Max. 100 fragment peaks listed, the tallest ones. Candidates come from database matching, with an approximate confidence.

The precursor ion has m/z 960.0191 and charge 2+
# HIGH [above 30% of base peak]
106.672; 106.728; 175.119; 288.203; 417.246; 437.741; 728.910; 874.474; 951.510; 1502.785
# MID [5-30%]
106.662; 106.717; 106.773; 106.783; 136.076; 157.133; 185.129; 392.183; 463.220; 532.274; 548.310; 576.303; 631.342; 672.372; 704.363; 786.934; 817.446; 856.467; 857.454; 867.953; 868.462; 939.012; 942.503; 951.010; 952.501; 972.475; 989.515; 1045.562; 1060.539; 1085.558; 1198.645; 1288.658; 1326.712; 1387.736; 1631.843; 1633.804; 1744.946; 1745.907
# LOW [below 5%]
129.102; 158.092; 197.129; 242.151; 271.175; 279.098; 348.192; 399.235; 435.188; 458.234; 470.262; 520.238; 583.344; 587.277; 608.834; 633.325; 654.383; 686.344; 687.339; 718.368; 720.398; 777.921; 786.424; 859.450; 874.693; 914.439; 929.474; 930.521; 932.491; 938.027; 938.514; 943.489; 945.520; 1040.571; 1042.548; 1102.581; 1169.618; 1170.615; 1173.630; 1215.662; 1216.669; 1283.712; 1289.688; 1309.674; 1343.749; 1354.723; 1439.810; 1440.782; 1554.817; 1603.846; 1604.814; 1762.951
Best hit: ALYDLQLIDSRVDEIR
Confidence: 0.99
Modified residues: none
Elemental formula: C84H139N23O28
Monoisotopic mass: 1918.0160 Da
Bonds covered: 12 of 15
From protein: C4-type zinc ribbon domain-containing protein (Celly_0593, F0RAN5)
Organism: Cellulophaga lytica
Neutral mass: 1918.024 Da
Order taken from the database: A1-L2, I8-D9, S10-R11
Fragment annotation: 136.08 imm Y, 157.13 a2, 158.09 y1-17, 175.12 y1, 185.13 b2, 242.15 LQ internal, 271.18 y2-17, 279.10 YD internal, 288.20 y2, 348.19 b3, 392.18 LYD internal, 399.24 y3-18, 417.25 y3, 458.23 DSRV internal, 463.22 b4, 470.26 DLQL internal, 520.24 YDLQ internal, 532.27 y4, 548.31 a5, 576.30 b5, 631.34 y5, 672.37 y11^2+, 687.34 b6-17, 704.36 b6, 720.40 y12-17^2+, 728.91 y12^2+, 786.42 y13^2+, 817.45 b7, 856.47 y7-18, 857.45 y7-17, 859.45 y14-17^2+, 867.95 y14^2+, 868.46 y14^2+ 13C, 874.47 y7, 951.01 prec-18^2+, 951.51 prec-17^2+, 972.48 y8-17, 1045.56 b9, 1085.56 y9-17, 1102.58 y9, 1198.65 y10-17, 1215.66 y10, 1216.67 y10 13C, 1326.71 y11-17, 1502.79 b13, 1554.82 y13-17, 1631.84 b14

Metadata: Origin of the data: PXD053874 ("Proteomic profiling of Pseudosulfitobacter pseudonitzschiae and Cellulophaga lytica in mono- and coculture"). The study covers Cellulophaga lytica and Pseudosulfitobacter pseudonitzschiae. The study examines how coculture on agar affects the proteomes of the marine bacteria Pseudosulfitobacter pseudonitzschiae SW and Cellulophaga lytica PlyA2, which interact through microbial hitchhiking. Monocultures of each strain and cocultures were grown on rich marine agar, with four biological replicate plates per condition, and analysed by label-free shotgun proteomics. Recorded for this sample: material: cells from agar colonies; medium: RMAR agar (1.2% agar). The proteins were cleaved with trypsin. The mass spectrometer used was Orbitrap Exploris 480, with HCD as the fragmentation method.